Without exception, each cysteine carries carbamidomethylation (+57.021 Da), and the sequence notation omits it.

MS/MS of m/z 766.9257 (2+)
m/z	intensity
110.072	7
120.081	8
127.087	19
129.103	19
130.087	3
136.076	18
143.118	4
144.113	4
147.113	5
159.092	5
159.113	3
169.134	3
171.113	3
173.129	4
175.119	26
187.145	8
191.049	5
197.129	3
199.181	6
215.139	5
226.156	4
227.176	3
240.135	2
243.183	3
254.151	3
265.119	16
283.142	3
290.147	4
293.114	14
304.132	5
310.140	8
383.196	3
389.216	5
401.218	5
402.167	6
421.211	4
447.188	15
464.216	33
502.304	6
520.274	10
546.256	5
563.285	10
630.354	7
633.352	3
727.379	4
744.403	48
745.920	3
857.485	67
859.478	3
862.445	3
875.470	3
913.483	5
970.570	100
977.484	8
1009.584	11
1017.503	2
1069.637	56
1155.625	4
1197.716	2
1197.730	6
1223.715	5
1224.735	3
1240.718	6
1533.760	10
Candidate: YEK(+43.01)VIINQIVDR
Conf.: 90%
Other candidates: -
PTMs: carbamylation on K3
Molecular formula: C68H113N19O21
Calculated monoisotopic mass: 1531.8358 Da
Explained intensity: 66%
Bonds covered: 10 of 11
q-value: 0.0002
Precursor neutral mass: 1531.837 Da
Order taken from the database: Y1-E2
Ions assigned:
y1	175.119
y2	290.147
y3	389.216
y4	502.304
y5	630.354
y6	744.403
y7	857.485
y8	970.570
y9	1069.637
b2	293.114
b3	464.216
b4	563.285
y6-NH3	727.379
y10-NH3	1223.715
b3-NH3	447.188
b4-NH3	546.256
a2	265.119
internal-II-CO	199.181
internal-II	227.176
imm. Y	136.076

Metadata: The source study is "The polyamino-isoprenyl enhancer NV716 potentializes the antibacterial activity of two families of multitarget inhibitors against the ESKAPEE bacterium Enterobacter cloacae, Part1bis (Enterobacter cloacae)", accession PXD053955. Species sampled: Enterobacter cloacae. Experimental condition: strain: ATCC 23355; material: cell lysate; extract: streptavidin enrichment of click-labelled proteins. Proteins were subjected to digestion with trypsin. Spectra from Q Exactive Plus. Processing: isotope clusters collapsed and converted to charge 1; other peaks left as measured.